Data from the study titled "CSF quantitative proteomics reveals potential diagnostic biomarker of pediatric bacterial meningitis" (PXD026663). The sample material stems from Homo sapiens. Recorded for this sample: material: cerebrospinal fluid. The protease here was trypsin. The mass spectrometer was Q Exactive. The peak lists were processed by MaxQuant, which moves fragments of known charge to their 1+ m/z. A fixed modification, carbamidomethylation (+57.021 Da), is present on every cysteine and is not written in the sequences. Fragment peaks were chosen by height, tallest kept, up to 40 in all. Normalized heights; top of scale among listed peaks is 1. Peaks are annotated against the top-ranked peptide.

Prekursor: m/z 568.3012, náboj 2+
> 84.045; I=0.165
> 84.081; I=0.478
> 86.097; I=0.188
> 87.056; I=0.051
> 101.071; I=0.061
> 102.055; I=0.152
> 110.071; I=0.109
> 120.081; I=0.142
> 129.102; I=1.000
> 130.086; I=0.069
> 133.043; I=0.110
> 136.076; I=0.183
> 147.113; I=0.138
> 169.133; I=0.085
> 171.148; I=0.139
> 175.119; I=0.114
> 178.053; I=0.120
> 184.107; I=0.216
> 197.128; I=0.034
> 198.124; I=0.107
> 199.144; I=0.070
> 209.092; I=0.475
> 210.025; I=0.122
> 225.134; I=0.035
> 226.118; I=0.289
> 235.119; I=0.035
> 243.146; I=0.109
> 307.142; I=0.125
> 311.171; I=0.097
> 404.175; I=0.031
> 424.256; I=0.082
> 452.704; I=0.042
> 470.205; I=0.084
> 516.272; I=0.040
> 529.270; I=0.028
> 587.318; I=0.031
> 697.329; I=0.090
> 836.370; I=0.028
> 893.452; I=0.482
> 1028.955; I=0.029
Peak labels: 147.113 y1 +K | 307.142 y2 +C | 470.205 y3 +Y | 697.329 y5 +NL | 893.452 y7 +PV | 243.146 b2 +NK | 129.102 y1-H2O | 130.086 y1-NH3 | 225.134 b2-H2O | 226.118 b2-NH3 | 87.056 a1 | 311.171 int. PVN | 424.256 int. PVNL | 587.318 int. PVNLY | 84.081 imm(K-NH3) | 86.097 imm(L/I) | 133.043 imm(C(cam)) | 136.076 imm(Y)
Shortlist:
- NKPVNLYCK (firm)
Matched intensity: 61%
Bonds covered: 5 of 8
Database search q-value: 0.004
Source protein: Netrin receptor UNC5C (UNC5C, O95185)
Protein's organism: Homo sapiens